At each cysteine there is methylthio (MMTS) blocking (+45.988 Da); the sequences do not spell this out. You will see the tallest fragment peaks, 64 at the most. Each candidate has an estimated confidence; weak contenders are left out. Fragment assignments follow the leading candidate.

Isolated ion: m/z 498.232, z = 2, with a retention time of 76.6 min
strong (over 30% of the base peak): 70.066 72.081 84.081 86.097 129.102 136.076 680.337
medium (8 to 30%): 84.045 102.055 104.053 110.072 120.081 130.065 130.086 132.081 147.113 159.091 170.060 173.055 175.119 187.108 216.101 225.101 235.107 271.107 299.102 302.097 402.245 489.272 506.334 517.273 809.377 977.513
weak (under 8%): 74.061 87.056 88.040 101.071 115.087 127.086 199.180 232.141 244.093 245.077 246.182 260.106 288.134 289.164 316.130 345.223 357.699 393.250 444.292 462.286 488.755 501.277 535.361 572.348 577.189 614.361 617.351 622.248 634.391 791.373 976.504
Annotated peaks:
* 86.097 = L/I immonium
* 680.337 = y5+
* 136.076 = Y immonium
* 159.091 = W immonium
* 809.377 = y6+
* 402.245 = y3+
* 175.119 = y1+
* 517.273 = y4+
* 84.045 = E-H2O immonium
* 102.055 = E immonium
* 88.040 = D immonium
* 791.373 = y6-H2O+
* 288.134 = a2+
* 289.164 = y2+
* 87.056 = N immonium
* 316.130 = b2+
Best hit: WEYDLNR [99%]
Formula: C45H62N12O14; Theoretical neutral mass: 994.4508 Da; Explained intensity: 36%; Taxon: Saccharomyces cerevisiae

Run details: This sample is of Saccharomyces cerevisiae origin. Recorded for this sample: material: whole cell lysate, affinity pulldown eluate; medium: YPD; time: mid-exponential phase. The proteins were cleaved with trypsin. What were the spectra measured on? Q Exactive.